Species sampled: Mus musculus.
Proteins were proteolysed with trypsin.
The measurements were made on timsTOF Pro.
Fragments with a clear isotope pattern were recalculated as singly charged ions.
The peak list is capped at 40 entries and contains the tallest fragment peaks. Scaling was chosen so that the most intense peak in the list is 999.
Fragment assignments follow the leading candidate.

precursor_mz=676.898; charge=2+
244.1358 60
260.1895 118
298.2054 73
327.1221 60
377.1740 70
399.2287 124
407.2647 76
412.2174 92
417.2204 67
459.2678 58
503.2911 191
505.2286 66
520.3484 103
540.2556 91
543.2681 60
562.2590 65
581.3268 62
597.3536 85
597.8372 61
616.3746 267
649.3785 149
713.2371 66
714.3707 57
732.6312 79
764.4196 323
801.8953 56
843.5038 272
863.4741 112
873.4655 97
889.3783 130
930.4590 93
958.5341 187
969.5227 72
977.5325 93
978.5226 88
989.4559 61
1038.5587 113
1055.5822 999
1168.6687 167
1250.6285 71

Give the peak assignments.
y4 at 503.29, y5 +L at 616.37, y7 +NI at 843.50, y8 +D at 958.53, y9 +P at 1055.58, y10 +L at 1168.67, y3-NH3 at 399.23, y9-NH3 at 1038.56

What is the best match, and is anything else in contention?
  ALLPDNILSQIR	99%

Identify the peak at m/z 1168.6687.
m/z: 1168.6687 | Ion: y10 | Description: the last 10 residues (LPDNILSQIR), charge 1+

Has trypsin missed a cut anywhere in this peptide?
It has none.

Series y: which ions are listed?
y4, y5, y7, y8, y9 and y10.

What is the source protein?
Nesprin-2 (Syne2, Q6ZWQ0), residues 2745 to 2756.